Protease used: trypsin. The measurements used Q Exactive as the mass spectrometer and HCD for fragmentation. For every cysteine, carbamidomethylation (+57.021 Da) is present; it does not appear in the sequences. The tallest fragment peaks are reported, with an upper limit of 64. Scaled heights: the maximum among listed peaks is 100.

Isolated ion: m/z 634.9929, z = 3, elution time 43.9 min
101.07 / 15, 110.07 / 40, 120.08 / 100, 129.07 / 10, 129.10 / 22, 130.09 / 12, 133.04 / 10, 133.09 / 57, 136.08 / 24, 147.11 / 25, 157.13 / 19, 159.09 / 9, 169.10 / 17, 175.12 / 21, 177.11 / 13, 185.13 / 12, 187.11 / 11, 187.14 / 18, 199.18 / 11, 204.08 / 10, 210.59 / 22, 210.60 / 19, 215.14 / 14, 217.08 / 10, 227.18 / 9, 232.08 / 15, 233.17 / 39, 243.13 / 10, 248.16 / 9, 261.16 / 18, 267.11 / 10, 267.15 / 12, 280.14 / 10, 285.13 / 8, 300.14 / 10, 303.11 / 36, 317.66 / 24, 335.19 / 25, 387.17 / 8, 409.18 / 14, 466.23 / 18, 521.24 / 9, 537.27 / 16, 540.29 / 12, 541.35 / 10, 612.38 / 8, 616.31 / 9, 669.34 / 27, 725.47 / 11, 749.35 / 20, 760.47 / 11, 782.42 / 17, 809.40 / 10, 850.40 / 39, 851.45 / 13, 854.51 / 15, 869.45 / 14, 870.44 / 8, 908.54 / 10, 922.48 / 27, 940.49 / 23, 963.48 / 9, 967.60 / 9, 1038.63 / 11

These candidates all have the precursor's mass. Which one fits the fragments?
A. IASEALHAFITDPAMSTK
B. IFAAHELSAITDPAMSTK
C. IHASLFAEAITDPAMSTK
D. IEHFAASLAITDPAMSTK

Pick B, IFAAHELSAITDPAMSTK.

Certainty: 99%
Annotation: {"147.11": "y1", "248.16": "y2", "335.19": "y3", "466.23": "y4", "537.27": "y5", "317.66": "y6++", "749.35": "y7", "850.40": "y8", "963.48": "y9", "261.16": "b2", "540.29": "b5", "669.34": "b6", "782.42": "b7", "869.45": "b8", "940.49": "b9", "129.10": "y1-H2O", "130.09": "y1-NH3", "159.09": "y3-H2O++", "616.31": "y6-H2O", "851.45": "b8-H2O", "922.48": "b9-H2O", "233.17": "a2", "157.13": "int(AI-CO)", "169.10": "int(PA)", "185.13": "int(AI)", "187.14": "int(IT-CO)", "215.14": "int(IT)", "217.08": "int(TD)", "243.13": "int(EL)", "267.11": "int(HE)", "280.14": "int(AAH)", "300.14": "int(PAM)", "387.17": "int(PAMS)", "409.18": "int(AAHE)", "110.07": "Imm-H", "120.08": "Imm-F"}